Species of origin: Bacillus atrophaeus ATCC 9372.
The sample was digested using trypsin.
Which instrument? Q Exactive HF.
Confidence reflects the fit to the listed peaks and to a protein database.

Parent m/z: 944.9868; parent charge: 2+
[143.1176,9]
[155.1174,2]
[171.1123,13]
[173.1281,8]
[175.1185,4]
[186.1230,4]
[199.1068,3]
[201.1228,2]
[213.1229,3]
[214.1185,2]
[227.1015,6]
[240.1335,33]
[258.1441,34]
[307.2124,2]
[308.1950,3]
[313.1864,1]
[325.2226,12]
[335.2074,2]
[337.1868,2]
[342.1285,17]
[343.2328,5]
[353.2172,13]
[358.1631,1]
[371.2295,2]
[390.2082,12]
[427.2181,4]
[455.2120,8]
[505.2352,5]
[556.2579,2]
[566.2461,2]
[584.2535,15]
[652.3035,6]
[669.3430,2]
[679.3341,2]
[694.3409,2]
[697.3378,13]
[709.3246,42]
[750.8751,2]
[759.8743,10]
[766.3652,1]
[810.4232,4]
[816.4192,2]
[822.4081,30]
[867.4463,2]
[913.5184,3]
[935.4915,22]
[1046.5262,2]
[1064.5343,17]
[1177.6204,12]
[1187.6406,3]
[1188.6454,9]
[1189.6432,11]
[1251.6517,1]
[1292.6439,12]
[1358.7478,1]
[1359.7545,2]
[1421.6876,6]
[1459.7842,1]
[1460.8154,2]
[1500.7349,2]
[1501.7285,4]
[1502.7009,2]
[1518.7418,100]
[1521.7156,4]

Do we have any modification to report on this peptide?
None.

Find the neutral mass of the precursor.
1887.959 Da, calculated as (m/z − 1.00728) × 2.

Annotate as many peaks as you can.
175.1185 [y1], 390.2082 [y3], 505.2352 [y4], 652.3035 [y5], 709.3246 [y6], 822.4081 [y7], 935.4915 [y8], 1064.5343 [y9], 1177.6204 [y10], 1292.6439 [y11], 1421.6876 [y12], 1518.7418 [y13], 759.8743 [y13^2], 816.4192 [y14^2], 171.1123 [b2], 258.1441 [b3], 371.2295 [b4], 1046.5262 [y9-H2O], 1500.7349 [y13-H2O], 750.8751 [y13-H2O^2], 240.1335 [b3-H2O], 353.2172 [b4-H2O], 694.3409 [b7-H2O], 143.1176 [a2], 343.2328 [a4], 173.1281 [internal LS-CO], 199.1068 [internal PE-CO], 201.1228 [internal LS], 227.1015 [internal PE], 342.1285 [internal PED], 427.2181 [internal SIPE], 455.2120 [internal IPED], 584.2535 [internal PEDLE], 697.3378 [internal PEDLEI]

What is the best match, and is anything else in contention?
GLSIPEDLEIIGFDNTR [99%]

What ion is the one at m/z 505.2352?
The peak at m/z 505.2352 is the ion y4, which here means the last 4 residues (DNTR), charge 1+.